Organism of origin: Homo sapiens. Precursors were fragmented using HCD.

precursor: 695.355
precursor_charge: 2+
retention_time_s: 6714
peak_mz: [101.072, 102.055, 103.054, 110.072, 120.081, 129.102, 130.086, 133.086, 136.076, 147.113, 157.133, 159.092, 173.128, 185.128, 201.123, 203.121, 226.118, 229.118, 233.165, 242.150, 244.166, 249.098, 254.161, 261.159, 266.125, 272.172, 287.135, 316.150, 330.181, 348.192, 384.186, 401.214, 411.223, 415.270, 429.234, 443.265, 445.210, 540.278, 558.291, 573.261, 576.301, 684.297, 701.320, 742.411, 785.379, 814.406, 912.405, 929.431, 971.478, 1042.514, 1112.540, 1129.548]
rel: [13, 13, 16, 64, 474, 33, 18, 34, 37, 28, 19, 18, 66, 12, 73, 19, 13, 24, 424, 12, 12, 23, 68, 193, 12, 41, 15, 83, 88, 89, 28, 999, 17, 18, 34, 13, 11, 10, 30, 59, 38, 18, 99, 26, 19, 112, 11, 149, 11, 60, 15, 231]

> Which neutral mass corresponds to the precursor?
Computed: 1388.695 Da. Method: (m/z − 1.00728) × 2.

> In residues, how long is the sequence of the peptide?
12 residues in total.

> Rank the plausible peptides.
  FLSLDLQGDPRE, 0.99

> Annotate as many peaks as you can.
y3 +PRE 401.214, y5 +GD 573.261, y6 +Q 701.320, y7 +L 814.406, y8 +D 929.431, y9 +L 1042.514, y10 +S 1129.548, b2 +FL 261.159, b3 +S 348.192, b5 +LD 576.301, y2-NH3 287.135, y3-NH3 384.186, y6-NH3 684.297, y8-NH3 912.405, b3-H2O 330.181, b4-H2O 443.265, b5-H2O 558.291, b9-H2O 971.478, a2 233.165, internal-LS-CO 173.128, internal-LS 201.123, internal-LD 229.118, internal-LQ 242.150, internal-PR 254.161, internal-SLD 316.150, internal-LSLD 429.234, immonium Q 101.072, immonium E 102.055, immonium F 120.081